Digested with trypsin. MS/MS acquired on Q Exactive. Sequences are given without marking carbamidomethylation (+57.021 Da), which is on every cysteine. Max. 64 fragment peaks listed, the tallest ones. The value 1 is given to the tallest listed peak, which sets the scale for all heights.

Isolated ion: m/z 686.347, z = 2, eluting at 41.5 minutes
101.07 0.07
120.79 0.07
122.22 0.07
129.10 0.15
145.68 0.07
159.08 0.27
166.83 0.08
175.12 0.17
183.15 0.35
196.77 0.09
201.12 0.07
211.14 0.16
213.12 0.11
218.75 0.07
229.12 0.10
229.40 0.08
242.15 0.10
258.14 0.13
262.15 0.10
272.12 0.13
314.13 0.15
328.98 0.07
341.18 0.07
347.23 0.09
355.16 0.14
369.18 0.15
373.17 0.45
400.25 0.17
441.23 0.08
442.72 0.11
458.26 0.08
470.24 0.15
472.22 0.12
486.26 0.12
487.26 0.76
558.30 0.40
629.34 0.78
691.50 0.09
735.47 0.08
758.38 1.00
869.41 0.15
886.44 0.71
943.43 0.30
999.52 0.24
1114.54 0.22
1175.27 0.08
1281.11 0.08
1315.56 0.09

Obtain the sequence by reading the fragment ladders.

The 2+ precursor at m/z 686.347 corresponds to a neutral mass of 1370.679 Da.

The y ions, taken from the C-terminus, build up from water plus a proton (19.018):
y1 175.12: +156.10 = R
y2 262.15: +87.03 = S
y4 487.26: +225.11 = a gap that could be P + Q
y5 558.30: +71.04 = A
y6 629.34: +71.04 = A
y7 758.38: +129.04 = E
y8 886.44: +128.06 = Q
y9 999.52: +113.08 = L/I
y10 1114.54: +115.02 = D
Step from the last y ion to MH+: 257.15 = a gap that could be E + K, or R + T

b ladder (N-terminus first), start = proton (1.007):
b2 159.08: +158.07 = a gap that could be A + S, or G + T
b3 258.14: +99.06 = V
b4 373.17: +115.03 = D
b5 486.26: +113.09 = L/I

Partial sequence: [158.07 Da]VDLQEAA[225.11 Da]SR. Each L may be isoleucine.

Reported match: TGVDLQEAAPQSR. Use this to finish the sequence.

- TG: calculated 158.069, observed 158.07
- PQ: calculated 225.111, observed 225.11
Its calculated mass is 1370.679 Da, and the precursor gives 1370.679.

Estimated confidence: near certain, 99%
Peak annotations: 101.07 = imm. Q, 159.08 = b2, 175.12 = y1, 201.12 = DL-CO internal, 229.12 = DL internal, 242.15 = LQ internal, 258.14 = b3, 262.15 = y2, 272.12 = GVD internal, 355.16 = b4-H2O, 369.18 = EAAP internal, 373.17 = b4, 458.26 = a5, 470.24 = y4-NH3, 486.26 = b5, 487.26 = y4, 558.30 = y5, 629.34 = y6, 758.38 = y7, 869.41 = y8-NH3, 886.44 = y8, 999.52 = y9, 1114.54 = y10